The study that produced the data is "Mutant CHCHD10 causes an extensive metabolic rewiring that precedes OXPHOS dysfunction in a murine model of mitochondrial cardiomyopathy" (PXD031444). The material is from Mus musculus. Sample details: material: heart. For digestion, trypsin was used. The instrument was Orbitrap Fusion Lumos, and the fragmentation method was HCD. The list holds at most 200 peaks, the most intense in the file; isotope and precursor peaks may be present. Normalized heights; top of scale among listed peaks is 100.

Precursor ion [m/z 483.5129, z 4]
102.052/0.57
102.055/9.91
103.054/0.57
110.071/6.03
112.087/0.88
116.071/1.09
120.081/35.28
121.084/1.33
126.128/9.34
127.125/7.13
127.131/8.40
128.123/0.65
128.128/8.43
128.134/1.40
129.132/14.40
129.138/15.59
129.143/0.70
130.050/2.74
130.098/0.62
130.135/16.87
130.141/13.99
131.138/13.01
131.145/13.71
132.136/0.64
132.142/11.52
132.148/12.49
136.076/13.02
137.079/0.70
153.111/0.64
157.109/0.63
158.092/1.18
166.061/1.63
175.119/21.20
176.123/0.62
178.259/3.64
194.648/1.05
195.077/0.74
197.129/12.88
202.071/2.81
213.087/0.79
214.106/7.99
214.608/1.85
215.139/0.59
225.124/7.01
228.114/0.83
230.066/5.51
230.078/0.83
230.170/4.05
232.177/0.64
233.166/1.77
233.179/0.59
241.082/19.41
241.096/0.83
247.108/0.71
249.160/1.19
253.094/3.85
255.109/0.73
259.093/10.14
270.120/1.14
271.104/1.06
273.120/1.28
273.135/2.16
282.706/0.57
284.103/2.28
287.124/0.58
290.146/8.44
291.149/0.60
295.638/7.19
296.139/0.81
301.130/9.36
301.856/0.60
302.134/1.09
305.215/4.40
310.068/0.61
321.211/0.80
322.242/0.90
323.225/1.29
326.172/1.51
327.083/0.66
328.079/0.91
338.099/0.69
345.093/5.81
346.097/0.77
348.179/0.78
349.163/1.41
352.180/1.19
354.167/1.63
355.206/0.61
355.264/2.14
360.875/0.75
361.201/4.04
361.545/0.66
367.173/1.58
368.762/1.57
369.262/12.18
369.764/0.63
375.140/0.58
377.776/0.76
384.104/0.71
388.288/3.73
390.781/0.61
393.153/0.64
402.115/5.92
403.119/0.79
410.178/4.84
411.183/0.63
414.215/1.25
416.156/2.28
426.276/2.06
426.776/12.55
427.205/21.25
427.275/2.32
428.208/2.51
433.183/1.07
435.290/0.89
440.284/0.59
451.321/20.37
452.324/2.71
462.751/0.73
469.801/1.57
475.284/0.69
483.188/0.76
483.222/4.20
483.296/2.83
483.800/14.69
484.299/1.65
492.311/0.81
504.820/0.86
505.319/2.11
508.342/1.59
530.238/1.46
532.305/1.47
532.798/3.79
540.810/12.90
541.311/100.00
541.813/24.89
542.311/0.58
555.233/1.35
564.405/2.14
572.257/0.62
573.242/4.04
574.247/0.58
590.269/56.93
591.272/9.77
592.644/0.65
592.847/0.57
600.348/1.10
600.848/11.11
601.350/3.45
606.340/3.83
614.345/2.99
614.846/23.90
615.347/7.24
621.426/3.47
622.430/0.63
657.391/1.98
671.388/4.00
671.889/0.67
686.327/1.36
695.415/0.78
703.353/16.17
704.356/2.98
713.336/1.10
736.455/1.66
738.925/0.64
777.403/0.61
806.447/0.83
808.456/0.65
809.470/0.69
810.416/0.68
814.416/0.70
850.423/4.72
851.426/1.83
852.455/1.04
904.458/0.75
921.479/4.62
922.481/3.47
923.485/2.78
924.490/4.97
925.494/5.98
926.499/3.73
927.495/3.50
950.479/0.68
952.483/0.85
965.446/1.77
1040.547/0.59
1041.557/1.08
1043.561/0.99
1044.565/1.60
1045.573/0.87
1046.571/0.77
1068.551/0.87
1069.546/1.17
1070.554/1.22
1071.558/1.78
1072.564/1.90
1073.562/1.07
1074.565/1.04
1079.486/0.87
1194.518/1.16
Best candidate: (tmtpro)-K(tmtpro)DNDFIYHDR 0.99
Modified residues: a TMTpro tag on the N-terminus and a TMTpro tag on K1
Molecular formula: C74[13C]14H133N19[15N]4O25
Calculated monoisotopic mass: 1930.0194 Da
Explained intensity: 67%
Backbone bonds with an ion: 9 of 9
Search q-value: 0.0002
Protein match: Programmed cell death 6-interacting protein (Pdcd6ip, Q9WU78)
Residues: 313-322
Labelled peaks:
m/z 175.119: y1+
m/z 290.146: y2+
m/z 427.205: y3+
m/z 214.106: y3++
m/z 590.269: y4+
m/z 295.638: y4++
m/z 703.353: y5+
m/z 352.180: y5++
m/z 850.423: y6+
m/z 965.446: y7+
m/z 1079.486: y8+
m/z 1194.518: y9+
m/z 369.262: b1++
m/z 426.776: b2++
m/z 541.311: b4++
m/z 614.846: b5++
m/z 671.388: b6++
m/z 157.109: y1-H2O+
m/z 158.092: y1-NH3+
m/z 273.120: y2-NH3+
m/z 410.178: y3-NH3+
m/z 572.257: y4-H2O+
m/z 573.242: y4-NH3+
m/z 287.124: y4-NH3++
m/z 686.327: y5-NH3+
m/z 475.284: b3-NH3++
m/z 532.305: b4-H2O++
m/z 532.798: b4-NH3++
m/z 230.078: internal-DN
m/z 253.094: internal-HD
m/z 273.135: internal-YH-CO
m/z 301.130: internal-YH
m/z 414.215: internal-IYH
m/z 416.156: internal-YHD
m/z 110.071: imm H
m/z 112.087: imm R-NH3
m/z 120.081: imm F
m/z 136.076: imm Y
m/z 305.215: cleaved tag
m/z 126.128: reporter
m/z 127.125: reporter
m/z 127.131: reporter
m/z 128.123: reporter
m/z 128.128: reporter
m/z 128.134: reporter
m/z 129.132: reporter
m/z 129.138: reporter
m/z 129.143: reporter
m/z 130.135: reporter
m/z 130.141: reporter
m/z 131.138: reporter
m/z 131.145: reporter
m/z 132.136: reporter
m/z 132.142: reporter
m/z 132.148: reporter
m/z 121.084: imm F M+1
m/z 137.079: imm Y M+1
m/z 176.123: y1+ M+1
m/z 214.608: y3++ M+1
m/z 291.149: y2+ M+1
m/z 296.139: y4++ M+1
m/z 302.134: internal-YH M+1
m/z 369.764: b1++ M+1
m/z 411.183: y3-NH3+ M+1
m/z 427.275: b2++ M+1
m/z 428.208: y3+ M+1
m/z 541.813: b4++ M+1
m/z 542.311: b4++ M+2
m/z 574.247: y4-NH3+ M+1
m/z 591.272: y4+ M+1
m/z 615.347: b5++ M+1
m/z 671.889: b6++ M+1
m/z 704.356: y5+ M+1
m/z 851.426: y6+ M+1